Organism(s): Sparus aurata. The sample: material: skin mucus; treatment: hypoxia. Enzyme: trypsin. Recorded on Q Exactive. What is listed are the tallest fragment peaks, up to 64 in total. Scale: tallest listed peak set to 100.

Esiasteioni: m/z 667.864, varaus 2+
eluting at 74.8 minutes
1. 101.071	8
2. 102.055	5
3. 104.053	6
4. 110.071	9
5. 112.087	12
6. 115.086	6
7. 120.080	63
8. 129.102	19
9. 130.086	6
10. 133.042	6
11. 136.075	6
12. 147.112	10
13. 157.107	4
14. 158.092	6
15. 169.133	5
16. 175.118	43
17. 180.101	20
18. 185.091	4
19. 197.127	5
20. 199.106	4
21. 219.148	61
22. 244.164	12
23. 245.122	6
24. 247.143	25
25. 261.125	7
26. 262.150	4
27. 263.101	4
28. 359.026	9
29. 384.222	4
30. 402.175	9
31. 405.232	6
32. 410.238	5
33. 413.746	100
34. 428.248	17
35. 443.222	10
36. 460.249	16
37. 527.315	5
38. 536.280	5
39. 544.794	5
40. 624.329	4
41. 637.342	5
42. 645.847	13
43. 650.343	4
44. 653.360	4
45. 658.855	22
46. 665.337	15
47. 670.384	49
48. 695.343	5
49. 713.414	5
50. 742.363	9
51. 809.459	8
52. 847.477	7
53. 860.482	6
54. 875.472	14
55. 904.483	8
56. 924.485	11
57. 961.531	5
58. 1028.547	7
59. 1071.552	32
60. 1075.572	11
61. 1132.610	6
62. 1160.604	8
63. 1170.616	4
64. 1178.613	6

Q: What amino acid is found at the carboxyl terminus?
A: Arginine, R.

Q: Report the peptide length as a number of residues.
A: Its length is 11 residues.

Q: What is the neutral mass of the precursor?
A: By the relation M = (m/z − 1.00728) × 2, M is 1333.713 Da.

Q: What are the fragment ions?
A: 175.118 y1 | 262.150 y2 | 460.249 y4 | 670.384 y6 | 413.746 y7^2+ | 544.794 y9^2+ | 247.143 b2 | 665.337 b5 | 875.472 b7 | 1160.604 b10 | 157.107 y1-H2O | 158.092 y1-NH3 | 245.122 y2-NH3 | 443.222 y4-NH3 | 653.360 y6-NH3 | 809.459 y7-NH3 | 405.232 y7-NH3^2+ | 924.485 y8-NH3 | 1071.552 y9-NH3 | 536.280 y9-NH3^2+ | 1170.616 y10-NH3 | 219.148 a2 | 637.342 a5 | 847.477 a7 | 1132.610 a10 | 658.855 p-H2O^2+ | 199.106 int. PT | 263.101 int. FD | 112.087 immonium R-NH3 | 120.080 immonium F

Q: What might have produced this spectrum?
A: FVFDRPLPTSR
Confidence: near certain
Runners-up: nothing close
Likely co-fragmented peptide: IM(+15.99)NTFSVVPSPK (2+), giving 147.112 y1 | 244.164 y2 | 261.125 b2 | 428.248 y4 | 527.315 y5 | 713.414 y7 | 860.482 y8 | 961.531 y9 | 1075.572 y10